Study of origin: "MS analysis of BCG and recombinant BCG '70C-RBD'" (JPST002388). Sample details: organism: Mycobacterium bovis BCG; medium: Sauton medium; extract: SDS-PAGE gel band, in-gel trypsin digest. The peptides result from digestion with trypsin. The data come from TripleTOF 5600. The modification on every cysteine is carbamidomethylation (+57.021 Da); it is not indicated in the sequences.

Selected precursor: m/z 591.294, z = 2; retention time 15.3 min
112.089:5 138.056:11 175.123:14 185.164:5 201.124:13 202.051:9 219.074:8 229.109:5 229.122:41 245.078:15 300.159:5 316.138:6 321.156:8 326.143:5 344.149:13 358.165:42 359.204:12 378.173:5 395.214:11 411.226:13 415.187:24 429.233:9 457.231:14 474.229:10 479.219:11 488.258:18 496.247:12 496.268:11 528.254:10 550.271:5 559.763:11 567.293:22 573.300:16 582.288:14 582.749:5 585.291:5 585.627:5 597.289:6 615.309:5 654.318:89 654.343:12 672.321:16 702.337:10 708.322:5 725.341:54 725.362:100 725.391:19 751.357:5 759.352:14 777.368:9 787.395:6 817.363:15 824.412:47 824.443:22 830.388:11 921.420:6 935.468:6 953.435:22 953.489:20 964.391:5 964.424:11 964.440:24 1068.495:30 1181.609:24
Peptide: IDEVASATGYR
Estimated confidence: high
Next best: -
PTMs: none; Molecular formula: C50H80N14O19; Calculated monoisotopic mass: 1180.5724 Da; Bonds covered: 9 of 10; Precursor neutral mass: 1180.573 Da
What each peak is: 112.089: imm. R-NH3, 175.123: y1, 201.124: a2, 229.122: b2, 245.078: int DE, 300.159: int EVA, 321.156: y2-NH3, 344.149: int DEV, 358.165: b3, 378.173: y3-NH3, 395.214: y3, 415.187: int DEVA, 457.231: b4, 479.219: y4-NH3, 496.247: y4, 550.271: y5-NH3, 567.293: y5, 582.288: parent-H2O++, 597.289: b6-H2O, 615.309: b6, 654.318: y6, 708.322: y7-NH3, 725.362: y7, 787.395: b8, 824.412: y8, 935.468: y9-H2O, 953.489: y9, 1068.495: y10